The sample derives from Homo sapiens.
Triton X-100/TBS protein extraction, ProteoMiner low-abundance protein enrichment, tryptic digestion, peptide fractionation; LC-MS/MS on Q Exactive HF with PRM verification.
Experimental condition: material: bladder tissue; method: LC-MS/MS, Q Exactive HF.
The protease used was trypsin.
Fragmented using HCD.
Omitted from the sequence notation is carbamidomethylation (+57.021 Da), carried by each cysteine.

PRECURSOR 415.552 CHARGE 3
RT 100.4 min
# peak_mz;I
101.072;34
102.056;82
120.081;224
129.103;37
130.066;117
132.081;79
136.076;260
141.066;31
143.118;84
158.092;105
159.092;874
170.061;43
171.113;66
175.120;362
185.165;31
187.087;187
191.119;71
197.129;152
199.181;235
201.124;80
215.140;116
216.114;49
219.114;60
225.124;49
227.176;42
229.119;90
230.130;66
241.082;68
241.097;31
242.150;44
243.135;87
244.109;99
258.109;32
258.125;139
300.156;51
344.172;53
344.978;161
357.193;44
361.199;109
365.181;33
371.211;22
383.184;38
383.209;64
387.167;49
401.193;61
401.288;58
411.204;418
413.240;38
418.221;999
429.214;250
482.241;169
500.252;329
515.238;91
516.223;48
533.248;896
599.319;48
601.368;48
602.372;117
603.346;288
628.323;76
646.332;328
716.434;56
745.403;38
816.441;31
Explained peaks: 175.120 -> y1+; 361.199 -> y2+; 418.221 -> y3+; 533.248 -> y4+; 646.332 -> y5+; 745.403 -> y6+; 816.441 -> y7+; 243.135 -> b2+; 429.214 -> b3+; 500.252 -> b4+; 599.319 -> b5+; 158.092 -> y1-NH3+; 344.172 -> y2-NH3+; 401.193 -> y3-NH3+; 515.238 -> y4-H2O+; 516.223 -> y4-NH3+; 225.124 -> b2-H2O+; 411.204 -> b3-H2O+; 482.241 -> b4-H2O+; 102.056 -> a1+; 215.140 -> a2+; 143.118 -> AV-CO internal; 171.113 -> AV internal; 201.124 -> LN(+0.98)-CO internal; 216.114 -> GW-CO internal; 229.119 -> LN(+0.98) internal; 230.130 -> WA-CO internal; 244.109 -> GW internal; 258.125 -> WA internal; 357.193 -> WAV internal; 371.211 -> LWA internal; 159.092 -> W immonium
Match: ELWAVLN(+0.98)GWR
Confidence in the match: 0.99
Modifications: deamidation on N7
Calculated mass: 1243.6350 Da
Matched intensity: 69%
From protein: Sorcin (SRI, P30626)
Neutral mass: 1243.634 Da
Order taken from the database: E1-L2